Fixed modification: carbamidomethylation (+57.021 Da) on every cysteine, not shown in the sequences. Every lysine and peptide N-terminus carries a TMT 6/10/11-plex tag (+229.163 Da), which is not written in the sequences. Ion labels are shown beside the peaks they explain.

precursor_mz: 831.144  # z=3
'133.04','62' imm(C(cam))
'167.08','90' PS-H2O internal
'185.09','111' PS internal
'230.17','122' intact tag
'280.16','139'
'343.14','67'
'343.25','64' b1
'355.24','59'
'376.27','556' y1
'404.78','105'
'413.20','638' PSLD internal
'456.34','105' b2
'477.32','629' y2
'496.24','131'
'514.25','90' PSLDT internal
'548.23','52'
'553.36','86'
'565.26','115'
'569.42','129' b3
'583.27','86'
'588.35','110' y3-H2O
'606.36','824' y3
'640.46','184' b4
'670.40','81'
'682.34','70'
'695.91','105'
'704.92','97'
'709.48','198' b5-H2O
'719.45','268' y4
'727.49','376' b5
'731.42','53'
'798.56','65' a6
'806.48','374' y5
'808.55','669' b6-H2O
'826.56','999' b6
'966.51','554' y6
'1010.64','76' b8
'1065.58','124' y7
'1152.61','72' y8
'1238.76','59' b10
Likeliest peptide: LIIASVPSLDTSVCSIETK (confidence 80%); LIIASVPSLDTSVCSLETK (confidence 20%)
Mass alone cannot separate the I and L versions.
Neutral mass: 2490.410 Da

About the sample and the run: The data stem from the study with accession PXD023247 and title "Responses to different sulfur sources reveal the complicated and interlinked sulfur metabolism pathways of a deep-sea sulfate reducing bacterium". Biological source: Oceanidesulfovibrio marinus. Conditions of this sample: run type: fraction series; strain: CS1; material: cells. Enzymatic digestion was performed using trypsin. MS/MS on Q Exactive Plus, fragmentation by HCD.